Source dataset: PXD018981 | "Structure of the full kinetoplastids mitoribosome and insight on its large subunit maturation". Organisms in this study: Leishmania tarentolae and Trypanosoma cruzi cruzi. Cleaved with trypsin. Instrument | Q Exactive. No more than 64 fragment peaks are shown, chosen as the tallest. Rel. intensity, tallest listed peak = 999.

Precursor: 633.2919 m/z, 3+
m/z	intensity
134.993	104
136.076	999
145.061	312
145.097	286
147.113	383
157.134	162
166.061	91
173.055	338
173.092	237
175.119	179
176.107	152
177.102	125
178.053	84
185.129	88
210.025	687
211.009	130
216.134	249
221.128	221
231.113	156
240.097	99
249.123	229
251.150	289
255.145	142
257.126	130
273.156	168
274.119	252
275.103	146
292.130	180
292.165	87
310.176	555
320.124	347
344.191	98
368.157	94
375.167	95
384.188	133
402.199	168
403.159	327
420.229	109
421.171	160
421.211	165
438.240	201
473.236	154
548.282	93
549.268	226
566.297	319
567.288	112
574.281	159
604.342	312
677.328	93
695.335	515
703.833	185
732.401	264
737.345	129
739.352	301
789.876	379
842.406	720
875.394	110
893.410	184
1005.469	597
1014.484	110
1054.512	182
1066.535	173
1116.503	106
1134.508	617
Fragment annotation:
136.076  immonium Y
145.061  a2
145.097  internal-TA-CO
147.113  y1
173.055  b2
173.092  internal-TA
216.134  internal-SK
221.128  internal-FT-CO
231.113  internal-FT-H2O
249.123  internal-FT
255.145  internal-GSK-H2O
257.126  internal-QQ
273.156  internal-GSK
292.130  a3
292.165  y2-H2O
310.176  y2
320.124  b3
344.191  internal-AGSK
402.199  internal-GSKE
403.159  b4-H2O
421.171  b4
421.211  y3-NH3
438.240  y3
548.282  y4-H2O
549.268  y4-NH3
566.297  y4
677.328  y5-H2O
695.335  y5
703.833  y11++
739.352  y12++
789.876  y13++
842.406  y6
875.394  b9-H2O
893.410  b9
1005.469  y7
1116.503  y8-H2O
1134.508  y8
Peptide call: DGFTAGSKEYFEQQYK, 99%
Modifications: none
Chemical formula: C86H120N20O29
Calculated monoisotopic mass: 1896.8530 Da
Bond coverage: 12 of 15
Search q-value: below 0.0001
Protein match: Enoyl-CoA hydratase/isomerase domain-containing protein (LtaPh_3633800, A0A640KUU3)
Protein positions: 995-1010
Protein's organism: Leishmania tarentolae
Measured neutral mass: 1896.854 Da
Order not fixed by the main ion series: D1-G2, G6-K8